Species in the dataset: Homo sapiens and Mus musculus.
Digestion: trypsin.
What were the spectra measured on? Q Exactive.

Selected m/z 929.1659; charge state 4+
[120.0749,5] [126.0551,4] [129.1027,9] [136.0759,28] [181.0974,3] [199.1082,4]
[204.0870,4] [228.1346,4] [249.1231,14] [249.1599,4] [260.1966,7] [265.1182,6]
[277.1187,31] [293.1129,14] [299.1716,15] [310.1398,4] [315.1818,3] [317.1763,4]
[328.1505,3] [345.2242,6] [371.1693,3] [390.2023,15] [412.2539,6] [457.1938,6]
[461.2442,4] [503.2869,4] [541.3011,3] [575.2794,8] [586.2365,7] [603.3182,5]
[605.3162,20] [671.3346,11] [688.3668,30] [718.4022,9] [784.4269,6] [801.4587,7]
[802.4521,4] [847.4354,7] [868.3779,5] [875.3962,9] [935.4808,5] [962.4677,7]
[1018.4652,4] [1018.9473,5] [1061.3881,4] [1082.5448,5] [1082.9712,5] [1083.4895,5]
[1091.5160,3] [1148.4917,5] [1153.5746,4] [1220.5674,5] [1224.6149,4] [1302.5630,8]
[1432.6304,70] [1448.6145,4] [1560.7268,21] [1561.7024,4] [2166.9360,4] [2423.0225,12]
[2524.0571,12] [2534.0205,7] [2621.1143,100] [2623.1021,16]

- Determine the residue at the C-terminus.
  Lysine [K].

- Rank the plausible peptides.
  FEIINAIYEPTEEEC[+57.0215]EWKPDEEDEISEELK - very high

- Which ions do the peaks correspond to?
  y1-H2O (129.1027), Imm-Y (136.0759), int PT-H2O (181.0974), int PT (199.1082), int IN (228.1346), a2 (249.1231), y2 (260.1966), int YE-CO (265.1182), b2 (277.1187), int YE (293.1129), int INA (299.1716), int EPT-H2O (310.1398), int WK (315.1818), int EPT (328.1505), b3 (390.2023), int IINA (412.2539), int EPTE (457.1938), b4 (503.2869), int PTEEE (586.2365), y5 (605.3162), b6-NH3 (671.3346), b6 (688.3668), y6 (718.4022), b7-NH3 (784.4269), b7 (801.4587), y7 (847.4354), y8 (962.4677), y17(2+) (1082.9712), y9 (1091.5160), y10 (1220.5674), y21-NH3(2+) (1302.5630), y12 (1432.6304), y23-NH3(2+) (1448.6145), y13 (1560.7268), y19 (2423.0225), y20 (2524.0571), y21 (2621.1143)

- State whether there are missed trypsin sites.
  None were missed.

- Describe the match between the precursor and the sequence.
  Compared with the calculated m/z (929.1698), the error amounts to -4.2 ppm.